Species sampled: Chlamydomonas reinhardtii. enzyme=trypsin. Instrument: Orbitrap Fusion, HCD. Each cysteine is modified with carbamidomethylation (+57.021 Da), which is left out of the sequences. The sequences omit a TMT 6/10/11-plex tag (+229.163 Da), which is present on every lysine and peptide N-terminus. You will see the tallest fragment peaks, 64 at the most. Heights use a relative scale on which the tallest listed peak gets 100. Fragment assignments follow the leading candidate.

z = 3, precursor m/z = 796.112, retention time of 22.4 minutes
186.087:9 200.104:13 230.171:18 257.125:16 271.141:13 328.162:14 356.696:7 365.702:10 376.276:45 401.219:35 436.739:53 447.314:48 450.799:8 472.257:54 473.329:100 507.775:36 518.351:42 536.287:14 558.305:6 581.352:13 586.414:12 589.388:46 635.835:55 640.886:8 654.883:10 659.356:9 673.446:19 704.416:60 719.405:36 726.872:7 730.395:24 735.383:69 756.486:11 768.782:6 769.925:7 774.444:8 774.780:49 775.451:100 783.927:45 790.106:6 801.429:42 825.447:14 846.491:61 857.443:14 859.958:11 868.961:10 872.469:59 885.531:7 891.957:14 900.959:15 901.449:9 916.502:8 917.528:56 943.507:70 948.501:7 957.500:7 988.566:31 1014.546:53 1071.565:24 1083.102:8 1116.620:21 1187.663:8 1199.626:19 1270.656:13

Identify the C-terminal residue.
K, that is, lysine.

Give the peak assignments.
376.276 (y_1 +K); 473.329 (y_2 +P); 586.414 (y_3 +L); 673.446 (y_4 +S); 450.799 (b_4^2); 581.352 (b_7^2 +SSS); 654.883 (b_8^2 +F); 719.405 (b_9^2 +E); 783.927 (b_10^2 +E); 857.443 (b_11^2 +M(ox)); 900.959 (b_12^2 +S); 957.500 (b_13^2 +L); 756.486 (y_5-CH4SO); 885.531 (y_6-CH4SO); 891.957 (b_12-H2O^2); 948.501 (b_13-H2O^2); 774.780 (parent-CH4SO^3); 790.106 (parent-H2O^3); 230.171 (cleaved tag)

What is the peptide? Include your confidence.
{"DKVVSSSFEEM(ox)SLPK": "firm, 99%"}